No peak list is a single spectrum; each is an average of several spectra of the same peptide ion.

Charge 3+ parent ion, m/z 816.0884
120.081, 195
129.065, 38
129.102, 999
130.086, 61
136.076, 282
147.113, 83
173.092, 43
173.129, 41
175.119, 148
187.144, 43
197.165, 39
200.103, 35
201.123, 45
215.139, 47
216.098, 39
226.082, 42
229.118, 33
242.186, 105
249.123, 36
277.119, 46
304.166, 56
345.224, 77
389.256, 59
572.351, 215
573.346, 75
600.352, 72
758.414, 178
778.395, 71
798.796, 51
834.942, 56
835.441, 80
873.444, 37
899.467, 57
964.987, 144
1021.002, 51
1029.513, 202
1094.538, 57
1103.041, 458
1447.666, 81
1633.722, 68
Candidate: IKFEMEQNLRQGVDADINGLR (almost certain, 99%)
Mods: none; Chemical formula: C104H172N32O34S; Calculated mass: 2445.2434 Da; Source protein: Keratin, type I cytoskeletal 9 (KRT9, P35527); Location: 241-261; Organism: Homo sapiens
Explained peaks:
y_19++	1103.04
y_5	572.35
imm F	120.08
y_7	758.41
y_1	175.12
y_17++	964.99
b_2	242.19
y_15++ isotope	835.44
y_3	345.22
y_5 isotope	573.35
y_20+++	778.40
b_3	389.26
y_16++	899.47
y_19-NH3++	1094.54
y_15++	834.94
y_18-NH3++	1021.00
int. FE	277.12
int. DI-CO	201.12
y_8	873.44
int. FE-CO	249.12
int. DI	229.12

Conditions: The sample derives from Homo sapiens. The data were collected using HCD fragmentation.